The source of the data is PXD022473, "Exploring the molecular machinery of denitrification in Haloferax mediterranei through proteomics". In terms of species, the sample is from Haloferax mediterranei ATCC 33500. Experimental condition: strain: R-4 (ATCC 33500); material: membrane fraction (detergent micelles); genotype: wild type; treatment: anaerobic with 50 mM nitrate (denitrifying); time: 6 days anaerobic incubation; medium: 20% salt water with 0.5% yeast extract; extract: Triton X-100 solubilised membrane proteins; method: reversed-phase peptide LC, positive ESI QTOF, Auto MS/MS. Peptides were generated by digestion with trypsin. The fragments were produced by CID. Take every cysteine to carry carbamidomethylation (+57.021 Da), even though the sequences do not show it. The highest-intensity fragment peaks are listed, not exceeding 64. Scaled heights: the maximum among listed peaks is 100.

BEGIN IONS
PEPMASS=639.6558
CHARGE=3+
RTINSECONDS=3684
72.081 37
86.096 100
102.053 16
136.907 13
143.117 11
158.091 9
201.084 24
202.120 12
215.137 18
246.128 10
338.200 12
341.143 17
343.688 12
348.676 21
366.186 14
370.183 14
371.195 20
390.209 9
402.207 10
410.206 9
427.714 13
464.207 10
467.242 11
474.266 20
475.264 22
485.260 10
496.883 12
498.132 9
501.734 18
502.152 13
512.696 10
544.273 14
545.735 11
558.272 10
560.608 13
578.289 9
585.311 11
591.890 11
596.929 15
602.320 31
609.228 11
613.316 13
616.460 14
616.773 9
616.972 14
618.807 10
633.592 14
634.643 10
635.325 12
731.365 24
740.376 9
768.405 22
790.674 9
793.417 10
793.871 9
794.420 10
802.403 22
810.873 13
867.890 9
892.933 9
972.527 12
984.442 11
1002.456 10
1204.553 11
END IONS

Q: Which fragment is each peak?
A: 474.266 y4, 602.320 y5, 731.365 y6, 366.186 y6(2+), 802.403 y7, 485.260 b4, 613.316 b5, 1002.456 b9, 158.091 y1-17, 467.242 b4-18, 984.442 b9-18, 215.137 a2, 86.096 immonium L/I

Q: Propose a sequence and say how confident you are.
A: ELLEQTCAGLAEQGIER (secure, 99%)

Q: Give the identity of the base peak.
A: The peak at m/z 86.096 comes from immonium L/I, that is, the immonium ion of leucine or isoleucine.